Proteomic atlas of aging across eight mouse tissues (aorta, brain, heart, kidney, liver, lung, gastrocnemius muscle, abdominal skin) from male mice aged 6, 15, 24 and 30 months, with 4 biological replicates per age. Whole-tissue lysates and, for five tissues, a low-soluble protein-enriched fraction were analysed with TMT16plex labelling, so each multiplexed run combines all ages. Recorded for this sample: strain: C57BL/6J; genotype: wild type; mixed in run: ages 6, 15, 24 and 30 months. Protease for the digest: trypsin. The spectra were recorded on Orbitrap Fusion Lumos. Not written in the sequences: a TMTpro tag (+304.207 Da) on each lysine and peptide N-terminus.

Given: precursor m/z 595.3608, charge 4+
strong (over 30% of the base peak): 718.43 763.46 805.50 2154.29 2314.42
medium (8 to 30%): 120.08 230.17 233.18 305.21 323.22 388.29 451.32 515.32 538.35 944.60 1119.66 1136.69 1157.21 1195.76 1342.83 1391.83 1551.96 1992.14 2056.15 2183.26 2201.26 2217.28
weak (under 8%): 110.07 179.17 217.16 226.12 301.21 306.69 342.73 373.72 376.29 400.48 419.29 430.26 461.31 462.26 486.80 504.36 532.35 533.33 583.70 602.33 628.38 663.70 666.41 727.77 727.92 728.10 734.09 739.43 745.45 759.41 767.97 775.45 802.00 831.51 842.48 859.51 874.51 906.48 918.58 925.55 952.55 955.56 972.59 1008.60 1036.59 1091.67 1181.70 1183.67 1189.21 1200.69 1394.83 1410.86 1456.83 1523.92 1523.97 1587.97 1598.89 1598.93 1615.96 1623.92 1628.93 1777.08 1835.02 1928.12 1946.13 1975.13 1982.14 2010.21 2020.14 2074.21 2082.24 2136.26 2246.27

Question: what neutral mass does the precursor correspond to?
The expression (m/z − 1.00728) × 4 evaluates to 2377.414 Da.

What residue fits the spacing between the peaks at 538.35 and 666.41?
Here the gap is 128.06, a match for glutamine (Q) with its residue mass of 128.06.

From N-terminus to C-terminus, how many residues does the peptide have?
Number of residues: 12.

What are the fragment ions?
451.32 → y(1) +K
538.35 → y(2) +S
666.41 → y(3) +Q
763.46 → y(4) +P
1195.76 → y(5) +K
1342.83 → y(6) +F
802.00 → y(8)++ +FI
532.35 → b(2) +RA
462.26 → b(5)++ +PM(+15.99)F
1036.59 → b(6) +I
1615.96 → b(8) +FK
745.45 → y(4)-H2O
373.72 → y(4)-NH3++
515.32 → b(2)-NH3
306.69 → b(3)-NH3++
759.41 → b(4)-NH3
859.51 → b(5)-CH4SO
906.48 → b(5)-NH3
972.59 → b(6)-CH4SO
1119.66 → b(7)-CH4SO
1551.96 → b(8)-CH4SO
1598.93 → b(8)-NH3
1777.08 → b(10)-CH4SO
504.36 → a(2)
1008.60 → a(6)
1587.97 → a(8)
120.08 → immonium F
305.21 → cleaved tag

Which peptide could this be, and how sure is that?
RAPM(+15.99)FIFKPQSK, 0.99

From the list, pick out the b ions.
b2, b5, b6 and b8.